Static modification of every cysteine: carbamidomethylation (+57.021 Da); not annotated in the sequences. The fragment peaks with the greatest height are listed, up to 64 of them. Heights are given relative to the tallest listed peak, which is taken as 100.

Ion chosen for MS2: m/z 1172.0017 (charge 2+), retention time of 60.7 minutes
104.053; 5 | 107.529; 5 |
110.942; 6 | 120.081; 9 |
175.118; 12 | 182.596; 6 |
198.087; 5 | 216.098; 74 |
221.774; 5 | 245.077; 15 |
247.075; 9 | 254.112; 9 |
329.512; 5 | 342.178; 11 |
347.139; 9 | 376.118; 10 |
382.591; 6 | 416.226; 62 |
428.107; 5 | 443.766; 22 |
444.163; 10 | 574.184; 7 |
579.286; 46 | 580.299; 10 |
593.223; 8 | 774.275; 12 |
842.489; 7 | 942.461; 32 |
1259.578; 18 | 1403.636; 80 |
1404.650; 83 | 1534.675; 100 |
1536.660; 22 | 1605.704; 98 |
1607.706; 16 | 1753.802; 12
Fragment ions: 104.053 [Imm-M]; 120.081 [Imm-F]; 175.118 [y1]; 198.087 [b2-H2O]; 216.098 [b2]; 245.077 [int. DE]; 247.075 [int. MD]; 342.178 [y3-NH3]; 347.139 [b3]; 376.118 [int. MDE]; 416.226 [y4]; 574.184 [b5-NH3]; 579.286 [y5]; 942.461 [y8]; 1259.578 [y11]; 1403.636 [y13]; 1404.650 [y13 13C]; 1534.675 [y14]; 1605.704 [y15]
Candidate peptides:
1. TNMDEFAMGSSTEYSIYGPSR | 0.99
Modifications: none | Precursor mass error: +2.4 ppm | Bonds covered: 10 of 20 | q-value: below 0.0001

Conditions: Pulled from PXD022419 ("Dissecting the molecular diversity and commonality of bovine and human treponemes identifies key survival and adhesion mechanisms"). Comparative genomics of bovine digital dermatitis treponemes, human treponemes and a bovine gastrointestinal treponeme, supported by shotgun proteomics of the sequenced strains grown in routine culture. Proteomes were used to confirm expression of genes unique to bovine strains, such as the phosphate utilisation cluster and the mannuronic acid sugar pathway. Digestion enzyme: trypsin. The measurements were made on Q Exactive.